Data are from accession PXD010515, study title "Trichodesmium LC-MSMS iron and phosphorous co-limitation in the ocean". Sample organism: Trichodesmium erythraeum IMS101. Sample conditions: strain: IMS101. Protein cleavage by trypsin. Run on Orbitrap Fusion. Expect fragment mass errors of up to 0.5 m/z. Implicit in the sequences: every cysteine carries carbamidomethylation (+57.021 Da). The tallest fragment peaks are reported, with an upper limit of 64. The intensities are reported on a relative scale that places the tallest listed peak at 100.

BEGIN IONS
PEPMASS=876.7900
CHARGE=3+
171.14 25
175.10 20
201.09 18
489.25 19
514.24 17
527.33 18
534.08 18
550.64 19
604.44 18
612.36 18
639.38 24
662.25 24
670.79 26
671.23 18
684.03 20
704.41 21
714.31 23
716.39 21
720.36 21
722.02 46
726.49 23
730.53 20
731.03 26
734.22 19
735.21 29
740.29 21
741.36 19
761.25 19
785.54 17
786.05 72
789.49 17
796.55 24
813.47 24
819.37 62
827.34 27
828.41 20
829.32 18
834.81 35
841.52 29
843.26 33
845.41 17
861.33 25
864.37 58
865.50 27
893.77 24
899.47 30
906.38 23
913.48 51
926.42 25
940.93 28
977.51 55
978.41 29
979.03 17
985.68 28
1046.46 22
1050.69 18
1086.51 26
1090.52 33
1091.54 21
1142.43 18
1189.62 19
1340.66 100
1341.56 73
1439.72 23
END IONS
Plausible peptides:
- SPHVNISELLVVPTDQANATMVHR (0.99)
PTMs: none
Molecular formula: C113H186N34O36S
Precursor mass error: -0.3 ppm
Backbone bonds with an ion: 10 of 23
Taxon: Trichodesmium erythraeum
Measured neutral mass: 2627.348 Da
Residues whose order the peaks leave open: S1-E8, P13-T14, D15-Q16, A19-H23
Ions assigned:
- y1, 175.10
- b9++, 489.25
- y12++, 670.79
- y6, 714.31
- y13++, 720.36
- y7, 828.41
- b8, 864.37
- y8, 899.47
- b9, 977.51
- b9 13C, 978.41
- b10, 1090.52
- b10 13C, 1091.54
- y10, 1142.43
- b11, 1189.62
- y12, 1340.66
- y12 13C, 1341.56
- y13, 1439.72